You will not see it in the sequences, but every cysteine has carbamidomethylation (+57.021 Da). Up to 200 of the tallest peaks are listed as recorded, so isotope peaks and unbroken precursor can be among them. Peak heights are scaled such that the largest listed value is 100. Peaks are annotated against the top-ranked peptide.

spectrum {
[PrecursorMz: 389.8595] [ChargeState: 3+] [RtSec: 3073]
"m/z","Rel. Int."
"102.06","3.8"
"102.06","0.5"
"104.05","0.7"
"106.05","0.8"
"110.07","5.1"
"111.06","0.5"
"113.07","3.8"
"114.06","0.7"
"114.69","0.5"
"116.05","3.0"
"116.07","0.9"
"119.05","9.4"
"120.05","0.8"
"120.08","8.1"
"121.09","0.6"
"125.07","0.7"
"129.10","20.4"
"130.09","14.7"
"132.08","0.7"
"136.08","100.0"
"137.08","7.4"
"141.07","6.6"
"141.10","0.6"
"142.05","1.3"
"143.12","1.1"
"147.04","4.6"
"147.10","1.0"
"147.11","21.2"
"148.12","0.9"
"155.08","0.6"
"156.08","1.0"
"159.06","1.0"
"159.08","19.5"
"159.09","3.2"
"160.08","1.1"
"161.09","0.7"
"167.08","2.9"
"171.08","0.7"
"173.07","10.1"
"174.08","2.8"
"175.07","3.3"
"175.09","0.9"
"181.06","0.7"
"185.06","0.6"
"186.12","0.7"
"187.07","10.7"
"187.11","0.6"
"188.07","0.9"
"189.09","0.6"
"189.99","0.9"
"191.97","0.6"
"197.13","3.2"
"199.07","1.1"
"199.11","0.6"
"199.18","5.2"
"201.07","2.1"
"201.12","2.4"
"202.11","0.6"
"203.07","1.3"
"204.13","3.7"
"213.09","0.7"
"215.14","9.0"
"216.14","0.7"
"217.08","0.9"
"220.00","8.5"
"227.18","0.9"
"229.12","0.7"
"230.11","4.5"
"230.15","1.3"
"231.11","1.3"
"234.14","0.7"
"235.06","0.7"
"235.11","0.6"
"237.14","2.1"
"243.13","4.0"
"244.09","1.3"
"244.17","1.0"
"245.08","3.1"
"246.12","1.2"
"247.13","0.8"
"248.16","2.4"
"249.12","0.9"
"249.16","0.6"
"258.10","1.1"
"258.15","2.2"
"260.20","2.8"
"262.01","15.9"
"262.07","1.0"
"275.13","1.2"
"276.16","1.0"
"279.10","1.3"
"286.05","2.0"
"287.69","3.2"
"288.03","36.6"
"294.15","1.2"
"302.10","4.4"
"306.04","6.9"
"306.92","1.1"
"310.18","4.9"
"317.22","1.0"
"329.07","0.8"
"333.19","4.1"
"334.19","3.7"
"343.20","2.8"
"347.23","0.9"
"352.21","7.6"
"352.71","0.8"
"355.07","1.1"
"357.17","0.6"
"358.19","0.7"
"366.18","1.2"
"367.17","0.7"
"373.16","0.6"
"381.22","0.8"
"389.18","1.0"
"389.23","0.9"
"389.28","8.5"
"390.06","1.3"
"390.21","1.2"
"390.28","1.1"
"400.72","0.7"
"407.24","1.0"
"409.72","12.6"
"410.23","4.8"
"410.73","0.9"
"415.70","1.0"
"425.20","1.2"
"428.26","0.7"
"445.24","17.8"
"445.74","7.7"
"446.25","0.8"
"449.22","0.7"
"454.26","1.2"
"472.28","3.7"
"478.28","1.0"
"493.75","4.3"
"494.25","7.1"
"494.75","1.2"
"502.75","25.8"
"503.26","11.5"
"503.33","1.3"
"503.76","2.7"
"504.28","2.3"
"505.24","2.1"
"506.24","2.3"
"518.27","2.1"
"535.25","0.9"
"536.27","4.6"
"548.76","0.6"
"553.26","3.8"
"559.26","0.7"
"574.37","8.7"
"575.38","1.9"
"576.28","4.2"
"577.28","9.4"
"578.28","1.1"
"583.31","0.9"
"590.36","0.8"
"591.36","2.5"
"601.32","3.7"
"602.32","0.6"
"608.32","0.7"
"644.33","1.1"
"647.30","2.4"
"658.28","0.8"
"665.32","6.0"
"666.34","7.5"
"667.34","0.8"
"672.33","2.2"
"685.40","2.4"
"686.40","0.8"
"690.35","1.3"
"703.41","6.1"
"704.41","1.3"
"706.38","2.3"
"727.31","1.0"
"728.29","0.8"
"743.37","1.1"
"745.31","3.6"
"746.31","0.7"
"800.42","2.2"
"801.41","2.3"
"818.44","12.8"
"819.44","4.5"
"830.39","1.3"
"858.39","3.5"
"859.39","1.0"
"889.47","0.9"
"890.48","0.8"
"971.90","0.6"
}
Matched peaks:
m/z 147.11: y1 +K
m/z 260.20: y2 +L
m/z 347.23: y3 +S
m/z 503.33: y4 +R
m/z 574.37: y5 +A
m/z 287.69: y5 2+
m/z 703.41: y6 +E
m/z 352.21: y6 2+
m/z 818.44: y7 +D
m/z 409.72: y7 2+
m/z 889.47: y8 +A
m/z 445.24: y8 2+
m/z 502.75: y9 2+ +N[+0.9840]
m/z 279.10: b2 +YN[+0.9840]
m/z 129.10: y1-H2O
m/z 130.09: y1-NH3
m/z 685.40: y6-H2O
m/z 343.20: y6-H2O 2+
m/z 800.42: y7-H2O
m/z 801.41: y7-NH3
m/z 400.72: y7-H2O 2+
m/z 493.75: y9-H2O 2+
m/z 262.07: b2-NH3
m/z 159.08: int. N[+0.9840]A-CO
m/z 187.07: int. N[+0.9840]A
m/z 201.12: int. SL
m/z 217.08: int. DE-CO
m/z 245.08: int. DE
m/z 302.10: int. N[+0.9840]AD
m/z 428.26: int. ARSL
m/z 102.06: Imm-E
m/z 136.08: Imm-Y
m/z 137.08: Imm-Y M+1
m/z 148.12: y1 M+1
m/z 160.08: int. N[+0.9840]A-CO M+1
m/z 188.07: int. N[+0.9840]A M+1
m/z 352.71: y6 2+ M+1
m/z 410.23: y7 2+ M+1
m/z 410.73: y7 2+ M+2
m/z 445.74: y8 2+ M+1
m/z 503.26: y9 2+ M+1
m/z 503.76: y9 2+ M+2
m/z 575.38: y5 M+1
m/z 686.40: y6-H2O M+1
m/z 704.41: y6 M+1
m/z 819.44: y7 M+1
m/z 890.48: y8 M+1
Proposed peptide: YN[+0.9840]ADEARSLK
Est. probability: 99%
Modified residues: deamidation on N2 | Monoisotopic mass: 1166.5568 Da | Error: -0.1 ppm | Explained intensity: 51% | Bond coverage: 9 of 9

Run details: The material is from Homo sapiens. Proteolytic enzyme: trypsin. Precursor fragmentation: HCD.